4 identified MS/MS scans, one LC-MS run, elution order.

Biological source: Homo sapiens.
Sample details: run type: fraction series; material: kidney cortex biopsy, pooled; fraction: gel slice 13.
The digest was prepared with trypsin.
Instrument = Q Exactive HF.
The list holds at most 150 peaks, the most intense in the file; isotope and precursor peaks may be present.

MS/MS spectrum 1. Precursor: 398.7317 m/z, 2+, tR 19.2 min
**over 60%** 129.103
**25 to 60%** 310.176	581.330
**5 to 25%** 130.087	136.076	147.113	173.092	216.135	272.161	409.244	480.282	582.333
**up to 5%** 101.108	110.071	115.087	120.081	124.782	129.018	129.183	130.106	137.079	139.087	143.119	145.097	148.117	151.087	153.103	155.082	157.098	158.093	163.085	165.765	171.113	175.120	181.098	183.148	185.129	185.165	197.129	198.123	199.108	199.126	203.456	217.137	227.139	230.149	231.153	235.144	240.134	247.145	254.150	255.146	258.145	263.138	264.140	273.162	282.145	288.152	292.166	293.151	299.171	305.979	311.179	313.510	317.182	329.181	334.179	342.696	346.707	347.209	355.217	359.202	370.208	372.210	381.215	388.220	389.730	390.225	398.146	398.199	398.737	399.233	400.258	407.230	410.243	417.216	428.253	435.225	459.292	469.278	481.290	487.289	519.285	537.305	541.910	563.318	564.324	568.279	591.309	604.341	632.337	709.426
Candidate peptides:
* SKTAVYK [0.99]
Modified residues: none; Species: Homo sapiens
Matched peaks: 147.11: y1, 310.18: y2, 409.24: y3, 480.28: y4, 581.33: y5, 709.43: y6, 355.22: y6^2, 216.14: b2, 317.18: b3, 388.22: b4, 487.29: b5, 129.10: y1-H2O, 130.09: y1-NH3, 292.17: y2-H2O, 293.15: y2-NH3, 563.32: y5-H2O, 346.71: y6-NH3^2, 198.12: b2-H2O, 199.11: b2-NH3, 299.17: b3-H2O, 370.21: b4-H2O, 469.28: b5-H2O, 235.14: b5-H2O^2, 632.34: b6-H2O, 459.29: a5, 389.73: precursor-H2O^2, 143.12: internal-AV-CO, 145.10: internal-TA-CO, 155.08: internal-TA-H2O, 171.11: internal-AV, 173.09: internal-TA, 230.15: internal-KT, 254.15: internal-TAV-H2O, 263.14: internal-VY, 272.16: internal-TAV, 334.18: internal-AVY, 400.26: internal-KTAV, 435.23: internal-TAVY, 101.11: immonium K, 136.08: immonium Y, 130.11: y1-H2O isotope, 137.08: immonium Y isotope, 148.12: y1 isotope, 199.13: b2-H2O isotope, 217.14: b2 isotope, 273.16: internal-TAV isotope, 311.18: y2 isotope, 347.21: y6-NH3^2 isotope, 481.29: y4 isotope, 564.32: y5-H2O isotope, 582.33: y5 isotope

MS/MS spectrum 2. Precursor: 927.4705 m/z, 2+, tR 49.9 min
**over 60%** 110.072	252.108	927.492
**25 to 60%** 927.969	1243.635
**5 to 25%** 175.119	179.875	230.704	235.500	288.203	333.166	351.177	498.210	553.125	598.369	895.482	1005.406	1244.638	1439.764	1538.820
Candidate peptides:
* HNVM(+15.99)ISTEWAAPNVLR [0.90]
Modified residues: oxidation on M4; Species: Homo sapiens
Matched peaks: 175.12: y1, 288.20: y2, 598.37: y5, 1243.64: y11, 252.11: b2, 351.18: b3, 498.21: b4, 1439.76: y13-CH4SO, 1538.82: y14-CH4SO, 333.17: b3-H2O, 110.07: immonium H, 1244.64: y11 isotope

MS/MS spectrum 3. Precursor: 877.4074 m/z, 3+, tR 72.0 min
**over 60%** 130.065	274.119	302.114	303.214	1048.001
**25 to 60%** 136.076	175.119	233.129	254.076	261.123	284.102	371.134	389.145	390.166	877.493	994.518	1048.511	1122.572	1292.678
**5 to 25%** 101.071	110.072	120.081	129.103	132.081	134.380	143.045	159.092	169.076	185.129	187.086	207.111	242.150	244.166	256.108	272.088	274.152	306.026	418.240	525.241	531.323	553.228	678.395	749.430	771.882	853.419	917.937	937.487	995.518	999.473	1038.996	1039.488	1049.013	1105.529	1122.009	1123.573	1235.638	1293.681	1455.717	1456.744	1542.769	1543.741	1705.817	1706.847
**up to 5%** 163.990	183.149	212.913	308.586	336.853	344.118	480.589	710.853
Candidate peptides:
* DWSFPYEYSYGLQGGMAFLDKR [0.99]
Modified residues: none; Species: Homo sapiens
Matched peaks: 175.12: y1, 303.21: y2, 418.24: y3, 531.32: y4, 678.40: y5, 749.43: y6, 937.49: y8, 994.52: y9, 1122.57: y10, 1235.64: y11, 1292.68: y12, 1455.72: y13, 1542.77: y14, 771.88: y14^2, 1705.82: y15, 853.42: y15^2, 917.94: y16^2, 999.47: y17^2, 1048.00: y18^2, 302.11: b2, 389.15: b3, 1105.53: y10-NH3, 1039.00: y18-H2O^2, 1039.49: y18-NH3^2, 284.10: b2-H2O, 371.13: b3-H2O, 274.12: a2, 233.13: internal-PY-CO, 242.15: internal-LQ, 261.12: internal-PY, 390.17: internal-PYE, 553.23: internal-PYEY, 101.07: immonium Q, 120.08: immonium F, 136.08: immonium Y, 159.09: immonium W, 995.52: y9 isotope, 1048.51: y18^2 isotope, 1049.01: y18^2 2nd isotope, 1123.57: y10 isotope, 1293.68: y12 isotope

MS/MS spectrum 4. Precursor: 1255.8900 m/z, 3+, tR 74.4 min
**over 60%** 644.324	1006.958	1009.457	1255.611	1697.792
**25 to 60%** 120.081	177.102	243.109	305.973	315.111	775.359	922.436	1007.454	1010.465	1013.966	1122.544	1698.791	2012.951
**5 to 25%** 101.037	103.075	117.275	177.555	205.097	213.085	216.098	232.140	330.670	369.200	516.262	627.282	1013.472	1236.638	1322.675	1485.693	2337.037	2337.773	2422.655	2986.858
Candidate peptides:
* GFSQEELETC(+57.02)M(+15.99)INQAPGC(+57.02)PDYSILSFMGAFHGR [0.90]
Modified residues: carbamidomethylation on C10, oxidation on M11 and carbamidomethylation on C18; Species: Homo sapiens
Matched peaks: 232.14: y2, 369.20: y3, 516.26: y4, 644.32: y6, 775.36: y7, 922.44: y8, 1009.46: y9, 1122.54: y10, 1322.68: y12, 1697.79: y15, 205.10: b2, 177.10: a2, 213.09: internal-PD, 216.10: internal-SQ, 243.11: internal-NQ, 315.11: internal-PGC(+57.02), 120.08: immonium F, 1010.47: y9 isotope, 1698.79: y15 isotope